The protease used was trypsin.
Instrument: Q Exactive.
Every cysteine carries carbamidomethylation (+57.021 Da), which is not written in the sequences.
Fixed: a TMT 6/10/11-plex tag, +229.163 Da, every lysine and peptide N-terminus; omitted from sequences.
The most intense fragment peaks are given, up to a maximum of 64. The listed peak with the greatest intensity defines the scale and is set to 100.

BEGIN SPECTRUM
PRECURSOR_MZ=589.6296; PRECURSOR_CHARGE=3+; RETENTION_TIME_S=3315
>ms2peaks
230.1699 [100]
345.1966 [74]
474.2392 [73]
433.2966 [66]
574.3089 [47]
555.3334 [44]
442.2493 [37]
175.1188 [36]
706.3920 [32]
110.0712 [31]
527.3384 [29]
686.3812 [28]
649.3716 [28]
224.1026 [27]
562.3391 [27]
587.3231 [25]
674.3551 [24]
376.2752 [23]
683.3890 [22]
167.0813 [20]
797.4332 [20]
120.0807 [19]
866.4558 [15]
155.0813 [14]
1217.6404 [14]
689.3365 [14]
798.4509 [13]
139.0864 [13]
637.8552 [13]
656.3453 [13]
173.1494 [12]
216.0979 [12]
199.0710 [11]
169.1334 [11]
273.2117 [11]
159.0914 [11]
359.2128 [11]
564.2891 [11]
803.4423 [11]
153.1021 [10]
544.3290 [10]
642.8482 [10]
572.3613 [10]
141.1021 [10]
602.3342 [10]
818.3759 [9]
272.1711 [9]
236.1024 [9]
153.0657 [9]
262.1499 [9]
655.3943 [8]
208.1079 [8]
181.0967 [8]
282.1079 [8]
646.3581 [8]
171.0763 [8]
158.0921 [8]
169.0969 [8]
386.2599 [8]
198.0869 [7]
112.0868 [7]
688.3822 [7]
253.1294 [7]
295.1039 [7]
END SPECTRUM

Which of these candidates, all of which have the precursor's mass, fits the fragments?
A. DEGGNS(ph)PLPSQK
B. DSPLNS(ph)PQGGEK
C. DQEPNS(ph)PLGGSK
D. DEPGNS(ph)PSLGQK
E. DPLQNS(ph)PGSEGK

Best fit: E

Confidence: 99%
Assigned peaks: 230.17 (intact tag); 345.20 (b1); 376.28 (y1); 433.30 (y2); 442.25 (b2); 527.34 (a3); 544.33 (y3-H2O); 555.33 (b3); 562.34 (y3); 649.37 (y4); 655.39 (a4); 683.39 (b4); 688.38 (y5-H2O); 706.39 (y5); 797.43 (b5); 803.44 (y6); 866.46 (b6-H3PO4)